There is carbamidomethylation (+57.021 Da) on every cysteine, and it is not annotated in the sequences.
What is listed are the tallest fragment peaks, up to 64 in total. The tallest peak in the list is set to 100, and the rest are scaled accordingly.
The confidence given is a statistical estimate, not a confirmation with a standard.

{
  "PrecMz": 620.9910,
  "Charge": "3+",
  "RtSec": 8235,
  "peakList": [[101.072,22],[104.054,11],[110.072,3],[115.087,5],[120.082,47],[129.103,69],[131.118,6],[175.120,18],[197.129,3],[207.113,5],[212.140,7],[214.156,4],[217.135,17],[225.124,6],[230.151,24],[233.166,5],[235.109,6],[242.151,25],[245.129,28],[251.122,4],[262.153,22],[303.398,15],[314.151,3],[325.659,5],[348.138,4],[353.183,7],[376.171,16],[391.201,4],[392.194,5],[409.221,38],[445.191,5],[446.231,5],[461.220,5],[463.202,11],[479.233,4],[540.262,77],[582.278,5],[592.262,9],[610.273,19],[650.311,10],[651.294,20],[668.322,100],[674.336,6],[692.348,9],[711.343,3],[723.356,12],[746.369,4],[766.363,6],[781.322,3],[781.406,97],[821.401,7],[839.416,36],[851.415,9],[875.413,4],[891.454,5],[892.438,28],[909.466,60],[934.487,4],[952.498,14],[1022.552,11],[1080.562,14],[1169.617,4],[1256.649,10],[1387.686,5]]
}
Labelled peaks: imm Q 101.072; imm M 104.054; imm F 120.082; y1+ 175.120; SF-CO internal 207.113; b2-H2O+ 212.140; IQ-CO internal 214.156; PF-CO internal 217.135; b2+ 230.151; SF internal 235.109; IQ internal 242.151; PF internal 245.129; y2+ 262.153; y5-H2O++ 325.659; PFM internal 376.171; y3-NH3+ 392.194; y3+ 409.221; y7-H2O++ 446.231; PFMS internal 463.202; MSFI internal 479.233; y4+ 540.262; PFMSF internal 610.273; y5-H2O+ 650.311; y5-NH3+ 651.294; y5+ 668.322; b6-H2O+ 674.336; b6+ 692.348; PFMSFI internal 723.356; y6+ 781.406; b7-H2O+ 821.401; b7+ 839.416; y7-H2O+ 891.454; y7-NH3+ 892.438; y7+ 909.466; b8-H2O+ 934.487; b8+ 952.498; y8+ 1022.552; b9+ 1080.562; y9+ 1169.617; y10+ 1256.649; y11+ 1387.686
Likeliest peptide: TKPFMSFIQLQMFSR (98%)
Modifications: none
Elemental formula: C86H133N21O21S2
Monoisotopic mass: 1859.9426 Da
Bonds covered: 12 of 14
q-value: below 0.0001

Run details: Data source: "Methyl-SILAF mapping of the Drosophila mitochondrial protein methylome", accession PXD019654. Sample organism: Drosophila melanogaster. Proteins were proteolysed with trypsin. The technique used to fragment the peptides was HCD.